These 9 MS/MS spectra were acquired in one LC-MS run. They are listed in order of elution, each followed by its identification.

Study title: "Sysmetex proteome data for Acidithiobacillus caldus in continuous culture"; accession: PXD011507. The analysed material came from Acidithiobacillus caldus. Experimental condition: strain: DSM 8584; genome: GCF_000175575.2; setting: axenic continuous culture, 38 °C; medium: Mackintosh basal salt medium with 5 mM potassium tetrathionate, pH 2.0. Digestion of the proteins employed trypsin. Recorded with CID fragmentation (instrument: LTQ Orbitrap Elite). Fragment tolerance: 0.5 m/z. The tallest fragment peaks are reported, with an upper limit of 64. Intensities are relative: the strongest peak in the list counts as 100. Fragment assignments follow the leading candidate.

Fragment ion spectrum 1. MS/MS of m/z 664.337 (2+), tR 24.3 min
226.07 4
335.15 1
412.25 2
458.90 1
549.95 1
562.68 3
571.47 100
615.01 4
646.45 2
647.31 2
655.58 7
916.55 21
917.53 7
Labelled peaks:
916.55 → y9
571.47 → y11 2+
615.01 → y12 2+
412.25 → b4
655.58 → prec-H2O 2+
917.53 → y9 iso1
Call: VSPQPEGTNAATR (0.90)

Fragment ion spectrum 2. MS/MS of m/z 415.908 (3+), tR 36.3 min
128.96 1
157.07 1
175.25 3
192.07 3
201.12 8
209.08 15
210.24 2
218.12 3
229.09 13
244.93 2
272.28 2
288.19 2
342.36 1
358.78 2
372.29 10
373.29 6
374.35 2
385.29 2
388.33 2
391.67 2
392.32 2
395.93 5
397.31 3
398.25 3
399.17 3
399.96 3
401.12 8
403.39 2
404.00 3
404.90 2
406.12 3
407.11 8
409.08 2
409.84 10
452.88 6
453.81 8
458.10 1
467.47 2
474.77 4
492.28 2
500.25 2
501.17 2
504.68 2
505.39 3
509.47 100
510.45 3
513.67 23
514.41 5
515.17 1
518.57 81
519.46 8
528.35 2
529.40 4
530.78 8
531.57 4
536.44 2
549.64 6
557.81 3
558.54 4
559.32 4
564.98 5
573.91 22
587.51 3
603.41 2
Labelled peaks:
395.93 → y7 2+
452.88 → y8 2+
509.47 → y9 2+
573.91 → y10 2+
229.09 → b2
372.29 → b7 2+
201.12 → a2
Call: VEINSSIKVEK (0.90)

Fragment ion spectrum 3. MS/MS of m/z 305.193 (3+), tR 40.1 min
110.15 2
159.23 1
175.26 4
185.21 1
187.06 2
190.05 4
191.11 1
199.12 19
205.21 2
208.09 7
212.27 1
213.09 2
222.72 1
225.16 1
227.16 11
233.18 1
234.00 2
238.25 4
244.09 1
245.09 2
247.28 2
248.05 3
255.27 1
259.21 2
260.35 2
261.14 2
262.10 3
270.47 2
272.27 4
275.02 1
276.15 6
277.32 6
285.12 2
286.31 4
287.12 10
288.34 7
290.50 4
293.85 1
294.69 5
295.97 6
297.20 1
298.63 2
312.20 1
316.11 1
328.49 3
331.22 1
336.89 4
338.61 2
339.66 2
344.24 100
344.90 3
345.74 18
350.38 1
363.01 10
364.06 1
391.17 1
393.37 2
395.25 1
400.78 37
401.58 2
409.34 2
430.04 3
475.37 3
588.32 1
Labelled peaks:
175.26 → y1
475.37 → y3
344.24 → y5 2+
400.78 → y6 2+
227.16 → b2
199.12 → a2
Call: LIVLHYR (0.99)

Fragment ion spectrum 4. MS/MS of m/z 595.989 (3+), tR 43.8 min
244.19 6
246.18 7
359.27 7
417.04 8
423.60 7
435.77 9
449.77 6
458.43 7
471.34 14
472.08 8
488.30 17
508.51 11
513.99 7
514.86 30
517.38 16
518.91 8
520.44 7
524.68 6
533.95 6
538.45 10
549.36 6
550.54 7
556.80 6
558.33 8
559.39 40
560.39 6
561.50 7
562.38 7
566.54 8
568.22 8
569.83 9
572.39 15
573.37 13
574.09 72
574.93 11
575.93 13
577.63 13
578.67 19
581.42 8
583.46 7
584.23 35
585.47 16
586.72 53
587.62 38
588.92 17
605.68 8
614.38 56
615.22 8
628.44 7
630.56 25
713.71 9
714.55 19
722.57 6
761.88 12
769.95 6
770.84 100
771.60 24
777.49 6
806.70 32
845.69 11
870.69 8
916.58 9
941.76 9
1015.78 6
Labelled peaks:
246.18 → y2
359.27 → y3
488.30 → y4
559.39 → y5
630.56 → y6
845.69 → y8
916.58 → y9
1015.78 → y10
508.51 → y10 2+
722.57 → y14 2+
870.69 → b8
435.77 → b8 2+
941.76 → b9
514.86 → b10 2+
614.38 → b12 2+
714.55 → b14 2+
770.84 → b15 2+
806.70 → b16 2+
569.83 → b11-H2O 2+
471.34 → b9 2+ or y4-NH3
572.39 → b5 or y11 2+
560.39 → y5 iso1
Call: LTQTQAQVASQAAELAR (0.99)

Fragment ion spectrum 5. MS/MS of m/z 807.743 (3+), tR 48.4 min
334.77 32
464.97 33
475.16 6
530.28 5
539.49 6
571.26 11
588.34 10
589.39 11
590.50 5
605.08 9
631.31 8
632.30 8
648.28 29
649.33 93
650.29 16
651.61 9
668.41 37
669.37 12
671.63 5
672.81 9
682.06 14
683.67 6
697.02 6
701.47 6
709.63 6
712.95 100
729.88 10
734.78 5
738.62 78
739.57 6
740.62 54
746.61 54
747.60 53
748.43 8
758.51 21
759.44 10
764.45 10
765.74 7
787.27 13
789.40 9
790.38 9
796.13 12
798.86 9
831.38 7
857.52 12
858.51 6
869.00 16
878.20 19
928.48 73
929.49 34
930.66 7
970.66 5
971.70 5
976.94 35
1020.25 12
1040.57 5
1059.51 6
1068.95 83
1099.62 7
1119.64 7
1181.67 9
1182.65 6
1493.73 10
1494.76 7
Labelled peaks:
571.26 → y5
668.41 → y6
334.77 → y6 2+
831.38 → y7
928.48 → y8
464.97 → y8 2+
1059.51 → y9
530.28 → y9 2+
709.63 → y13 2+
976.94 → y18 2+
651.61 → y18 3+
1020.25 → y19 2+
1068.95 → y20 2+
712.95 → y20 3+
746.61 → y21 3+
682.06 → b14 2+
1493.73 → b15
796.13 → b16 2+
672.81 → b14-H2O 2+
738.62 → b15-H2O 2+
787.27 → b16-H2O 2+ or b16-NH3 2+
669.37 → y6 iso1
929.49 → y8 iso1
1494.76 → b15 iso1
Call: LATPSPSPRPSAEAMPYPPMPAR (0.90)

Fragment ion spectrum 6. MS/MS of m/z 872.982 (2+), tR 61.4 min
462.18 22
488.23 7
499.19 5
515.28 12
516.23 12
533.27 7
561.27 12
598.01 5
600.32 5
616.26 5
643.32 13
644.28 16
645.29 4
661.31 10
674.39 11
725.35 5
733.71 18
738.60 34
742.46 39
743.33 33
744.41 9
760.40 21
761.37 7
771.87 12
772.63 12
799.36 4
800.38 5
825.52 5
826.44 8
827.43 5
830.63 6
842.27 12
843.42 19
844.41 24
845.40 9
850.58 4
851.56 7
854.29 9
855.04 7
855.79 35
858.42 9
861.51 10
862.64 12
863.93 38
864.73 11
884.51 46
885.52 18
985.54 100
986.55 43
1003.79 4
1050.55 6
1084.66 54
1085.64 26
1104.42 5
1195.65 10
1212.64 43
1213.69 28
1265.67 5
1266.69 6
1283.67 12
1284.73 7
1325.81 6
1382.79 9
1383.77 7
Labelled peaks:
462.18 → y4
561.27 → y5
674.39 → y6
884.51 → y8
985.54 → y9
1084.66 → y10
1212.64 → y11
1325.81 → y12
1382.79 → y13
799.36 → y15 2+
533.27 → b5
661.31 → b6
760.40 → b7
861.51 → b8
1283.67 → b12
1195.65 → y11-NH3
515.28 → b5-H2O
516.23 → b5-NH3
643.32 → b6-H2O
644.28 → b6-NH3
843.42 → b8-H2O
844.41 → b8-NH3
1265.67 → b12-H2O
1266.69 → b12-NH3
742.46 → y14 2+ or b7-H2O
863.93 → prec-H2O 2+
645.29 → b6-NH3 iso1
761.37 → b7 iso1
845.40 → b8-NH3 iso1
885.52 → y8 iso1
986.55 → y9 iso1
1085.64 → y10 iso1
1213.69 → y11 iso1
1284.73 → b12 iso1
1383.77 → y13 iso1
Call: FNTGLQVTPILVEADK (0.99)

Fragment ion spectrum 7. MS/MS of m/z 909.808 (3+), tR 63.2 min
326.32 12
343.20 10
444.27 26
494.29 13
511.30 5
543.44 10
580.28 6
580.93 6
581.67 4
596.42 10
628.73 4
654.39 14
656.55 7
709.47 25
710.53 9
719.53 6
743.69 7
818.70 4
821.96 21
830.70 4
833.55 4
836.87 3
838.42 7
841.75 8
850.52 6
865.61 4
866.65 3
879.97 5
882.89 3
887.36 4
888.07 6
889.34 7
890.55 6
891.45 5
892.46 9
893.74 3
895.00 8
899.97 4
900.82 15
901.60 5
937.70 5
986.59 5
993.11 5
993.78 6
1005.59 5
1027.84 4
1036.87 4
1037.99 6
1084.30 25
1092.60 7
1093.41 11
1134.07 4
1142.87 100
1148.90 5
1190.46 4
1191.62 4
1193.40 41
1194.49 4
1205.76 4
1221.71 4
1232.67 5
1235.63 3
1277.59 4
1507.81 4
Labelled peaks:
343.20 → y3
444.27 → y4
543.44 → y5
656.55 → y6
1005.59 → y9
1092.60 → y10
654.39 → b7
850.52 → b9
1507.81 → b16
993.11 → b21 2+
1093.41 → b23 2+
1142.87 → b24 2+
1193.40 → b25 2+
494.29 → b5-H2O
1084.30 → b23-H2O 2+
326.32 → b3-H2O or y3-NH3
Call: FVPAPAAPVSPSASEVGASDFSIVTPAR (0.90)

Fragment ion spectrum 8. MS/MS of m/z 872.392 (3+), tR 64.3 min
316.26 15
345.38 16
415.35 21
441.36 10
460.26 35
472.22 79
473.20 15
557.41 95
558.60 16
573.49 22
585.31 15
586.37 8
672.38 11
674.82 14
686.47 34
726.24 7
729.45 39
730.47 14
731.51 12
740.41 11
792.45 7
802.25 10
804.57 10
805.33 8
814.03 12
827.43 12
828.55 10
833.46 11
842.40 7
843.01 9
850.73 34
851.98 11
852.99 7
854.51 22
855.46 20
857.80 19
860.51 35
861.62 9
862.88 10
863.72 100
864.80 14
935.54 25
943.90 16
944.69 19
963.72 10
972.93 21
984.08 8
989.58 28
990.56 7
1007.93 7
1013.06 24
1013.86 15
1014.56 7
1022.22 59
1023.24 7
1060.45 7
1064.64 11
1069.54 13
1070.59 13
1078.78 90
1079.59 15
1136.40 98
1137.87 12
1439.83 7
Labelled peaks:
345.38 → y3
460.26 → y4
573.49 → y5
672.38 → y6
729.45 → y7
860.51 → y8
989.58 → y9
1439.83 → y13
802.25 → y14 2+
726.24 → b8
827.43 → b9
674.82 → b14 2+
740.41 → b15 2+
814.03 → b16 2+
943.90 → b18 2+
1022.22 → b20 2+
1078.78 → b21 2+
842.40 → y8-H2O
1064.64 → y20-H2O 2+
1013.06 → b20-H2O 2+
1069.54 → b21-H2O 2+
1136.40 → b22 2+ or y10
730.47 → y7 iso1
861.62 → y8 iso1
990.56 → y9 iso1
Call: AGHGFNAATGEYGDMFEMGVIDPTK (0.99)

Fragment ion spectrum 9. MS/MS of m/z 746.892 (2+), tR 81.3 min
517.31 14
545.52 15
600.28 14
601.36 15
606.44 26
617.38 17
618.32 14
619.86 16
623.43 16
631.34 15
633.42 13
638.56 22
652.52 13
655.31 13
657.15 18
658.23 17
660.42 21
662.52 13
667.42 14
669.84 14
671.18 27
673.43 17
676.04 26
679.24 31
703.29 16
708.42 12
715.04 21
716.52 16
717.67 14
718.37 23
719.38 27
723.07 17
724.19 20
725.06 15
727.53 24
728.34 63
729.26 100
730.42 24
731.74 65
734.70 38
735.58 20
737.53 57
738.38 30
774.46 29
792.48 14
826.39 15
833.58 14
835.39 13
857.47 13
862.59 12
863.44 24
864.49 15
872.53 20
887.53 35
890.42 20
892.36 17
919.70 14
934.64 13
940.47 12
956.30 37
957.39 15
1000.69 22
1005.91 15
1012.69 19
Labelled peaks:
545.52 → y5
660.42 → y6
774.46 → y7
887.53 → y8
1000.69 → y9
719.38 → b6
Call: DYDVLINDSVALR (0.90)